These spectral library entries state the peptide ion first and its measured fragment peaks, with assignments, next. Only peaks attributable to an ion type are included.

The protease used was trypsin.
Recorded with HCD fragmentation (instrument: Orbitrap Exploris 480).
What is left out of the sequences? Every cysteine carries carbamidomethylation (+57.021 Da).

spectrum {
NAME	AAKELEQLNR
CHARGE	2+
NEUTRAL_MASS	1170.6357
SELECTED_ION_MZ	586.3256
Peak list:
Masse 101.071 Int. 3 (imm Q)
Masse 101.108 Int. 1 (imm K)
Masse 102.055 Int. 6 (imm E)
Masse 112.087 Int. 2 (imm R-17)
Masse 115.087 Int. 13 (a2)
Masse 143.082 Int. 8 (b2)
Masse 175.119 Int. 11 (y1)
Masse 200.140 Int. 14 (internal AK)
Masse 240.134 Int. 7 (internal KE-18)
Masse 253.166 Int. 2 (b3-18)
Masse 258.146 Int. 3 (internal KE)
Masse 271.177 Int. 10 (b3)
Masse 272.134 Int. 2 (y2-17)
Masse 289.162 Int. 9 (y2)
Masse 329.182 Int. 2 (internal AKE)
Masse 372.226 Int. 2 (a4)
Masse 382.209 Int. 10 (b4-18)
Masse 400.219 Int. 27 (b4)
Masse 402.247 Int. 7 (y3)
Masse 485.311 Int. 2 (a5)
Masse 506.284 Int. 2 (y8-18^2+)
Masse 506.776 Int. 10 (y8-17^2+)
Masse 513.303 Int. 11 (b5)
Masse 515.289 Int. 75 (y8^2+)
Masse 530.305 Int. 21 (y4)
Masse 541.801 Int. 2 (y9-18^2+)
Masse 542.298 Int. 2 (y9-17^2+)
Masse 550.807 Int. 20 (y9^2+)
Masse 577.323 Int. 9 (prec-18^2+)
Masse 577.816 Int. 15 (prec-17^2+)
Masse 624.334 Int. 2 (b6-18)
Masse 641.339 Int. 2 (y5-18)
Masse 642.343 Int. 6 (b6)
Masse 659.348 Int. 44 (y5)
Masse 755.409 Int. 2 (y6-17)
Masse 770.402 Int. 2 (b7)
Masse 772.432 Int. 78 (y6)
Masse 901.475 Int. 100 (y7)
Masse 997.537 Int. 2 (b9)
Masse 1029.570 Int. 16 (y8)
}
Confidence: 99%

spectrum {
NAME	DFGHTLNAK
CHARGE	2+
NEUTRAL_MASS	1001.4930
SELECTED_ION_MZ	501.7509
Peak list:
Masse 110.071 Int. 27 (imm H)
Masse 120.081 Int. 30 (imm F)
Masse 129.103 Int. 100 (y1-18)
Masse 130.087 Int. 29 (y1-17)
Masse 147.113 Int. 32 (y1)
Masse 167.094 Int. 6 (internal GH-28)
Masse 195.089 Int. 8 (internal GH)
Masse 201.124 Int. 6 (y2-17)
Masse 218.151 Int. 11 (y2)
Masse 235.108 Int. 68 (a2)
Masse 263.103 Int. 13 (b2)
Masse 332.195 Int. 10 (y3)
Masse 333.191 Int. 9 (y6-18^2+)
Masse 342.197 Int. 25 (y6^2+)
Masse 361.702 Int. 15 (y7-18^2+)
Masse 370.707 Int. 37 (y7^2+)
Masse 429.189 Int. 9 (a4)
Masse 435.239 Int. 6 (y8-18^2+)
Masse 444.242 Int. 26 (y8^2+)
Masse 445.282 Int. 10 (y4)
Masse 457.183 Int. 9 (b4)
Masse 492.749 Int. 18 (prec-18^2+)
Masse 493.245 Int. 21 (prec-17^2+)
Masse 546.326 Int. 37 (y5)
Masse 653.306 Int. 6 (b6-18)
Masse 671.314 Int. 7 (b6)
Masse 683.384 Int. 12 (y6)
Masse 740.408 Int. 41 (y7)
Masse 785.360 Int. 10 (b7)
Masse 856.396 Int. 11 (b8)
}
Confidence: 99%

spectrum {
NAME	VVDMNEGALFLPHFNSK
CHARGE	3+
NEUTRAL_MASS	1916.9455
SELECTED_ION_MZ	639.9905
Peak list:
Masse 102.055 Int. 15 (imm E)
Masse 120.081 Int. 28 (imm F)
Masse 129.103 Int. 38 (y1-18)
Masse 130.087 Int. 9 (y1-17)
Masse 147.113 Int. 12 (y1)
Masse 171.149 Int. 100 (a2)
Masse 199.144 Int. 34 (b2)
Masse 314.172 Int. 22 (b3)
Masse 495.258 Int. 13 (y4)
Masse 632.315 Int. 11 (y5)
Masse 680.353 Int. 12 (y12^2+)
Masse 729.368 Int. 90 (y6)
Masse 842.453 Int. 25 (y7)
Masse 860.410 Int. 12 (y15^2+)
Masse 989.521 Int. 34 (y8)
Masse 1102.607 Int. 20 (y9)
Masse 1230.675 Int. 23 (y11)
}
Confidence: 99%